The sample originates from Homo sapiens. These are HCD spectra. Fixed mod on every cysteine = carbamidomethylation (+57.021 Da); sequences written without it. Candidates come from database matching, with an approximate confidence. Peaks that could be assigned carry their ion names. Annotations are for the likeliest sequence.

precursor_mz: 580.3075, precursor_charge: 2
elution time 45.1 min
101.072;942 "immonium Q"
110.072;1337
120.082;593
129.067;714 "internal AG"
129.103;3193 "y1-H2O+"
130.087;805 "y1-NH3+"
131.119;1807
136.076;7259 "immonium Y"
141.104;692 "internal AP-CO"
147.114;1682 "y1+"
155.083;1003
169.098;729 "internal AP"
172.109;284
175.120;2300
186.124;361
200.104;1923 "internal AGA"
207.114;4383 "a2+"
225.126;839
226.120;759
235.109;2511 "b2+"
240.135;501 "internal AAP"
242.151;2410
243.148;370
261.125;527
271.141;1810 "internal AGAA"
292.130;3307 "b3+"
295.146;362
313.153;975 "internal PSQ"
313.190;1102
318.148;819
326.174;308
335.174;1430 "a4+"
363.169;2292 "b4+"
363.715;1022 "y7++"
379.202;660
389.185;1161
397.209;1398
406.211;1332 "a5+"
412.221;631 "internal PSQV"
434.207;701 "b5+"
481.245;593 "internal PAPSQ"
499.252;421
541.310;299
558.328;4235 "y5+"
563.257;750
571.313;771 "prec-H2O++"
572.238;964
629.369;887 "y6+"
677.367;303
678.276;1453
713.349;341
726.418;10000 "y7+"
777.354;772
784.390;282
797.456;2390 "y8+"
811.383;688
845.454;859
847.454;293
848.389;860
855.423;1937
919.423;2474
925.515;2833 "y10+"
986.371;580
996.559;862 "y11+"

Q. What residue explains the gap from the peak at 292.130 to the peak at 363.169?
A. A difference of 71.039 is observed; it matches alanine (A), residue mass 71.037.

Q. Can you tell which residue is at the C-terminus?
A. Lysine [K].

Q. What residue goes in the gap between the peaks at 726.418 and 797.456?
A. Delta = 71.038; match: alanine (A) (residue mass 71.037).

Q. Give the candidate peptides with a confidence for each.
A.
1. YAGAAPAPSQVK | probable